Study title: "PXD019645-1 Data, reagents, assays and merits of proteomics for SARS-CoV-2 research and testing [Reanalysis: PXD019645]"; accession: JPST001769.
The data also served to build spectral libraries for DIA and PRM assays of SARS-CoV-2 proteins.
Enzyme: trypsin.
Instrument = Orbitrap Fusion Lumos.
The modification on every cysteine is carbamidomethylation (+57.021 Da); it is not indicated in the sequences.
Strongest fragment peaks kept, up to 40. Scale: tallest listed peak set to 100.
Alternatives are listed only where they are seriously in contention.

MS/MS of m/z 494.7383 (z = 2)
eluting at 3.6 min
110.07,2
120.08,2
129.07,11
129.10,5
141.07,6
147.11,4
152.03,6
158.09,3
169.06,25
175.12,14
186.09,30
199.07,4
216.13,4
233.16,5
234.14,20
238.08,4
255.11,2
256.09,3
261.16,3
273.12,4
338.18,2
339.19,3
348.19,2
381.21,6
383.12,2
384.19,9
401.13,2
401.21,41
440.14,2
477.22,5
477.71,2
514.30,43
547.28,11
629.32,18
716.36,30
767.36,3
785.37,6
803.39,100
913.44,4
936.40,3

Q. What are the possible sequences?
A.
  GQSSDLPER, probability 99%

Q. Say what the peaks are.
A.
a(2) 158.09
b(2)-NH3 169.06
y(1) 175.12
b(2) 186.09
b(3)-H2O 255.11
b(3)-NH3 256.09
b(3) 273.12
y(3)-NH3 384.19
y(3) 401.21
y(4) 514.30
y(5) 629.32
y(6) 716.36
y(7)-H2O 785.37
y(7) 803.39
y(8)-H2O 913.44

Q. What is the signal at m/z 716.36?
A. mz=716.36; ion=y(6); description=the last 6 residues (SDLPER), charge 1+

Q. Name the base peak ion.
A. The identity of the m/z 803.39 peak is y(7): the last 7 residues (SSDLPER), charge 1+.

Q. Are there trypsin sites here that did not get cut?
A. Count: 0.

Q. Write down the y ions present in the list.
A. y1, y3, y4, y5, y6 and y7.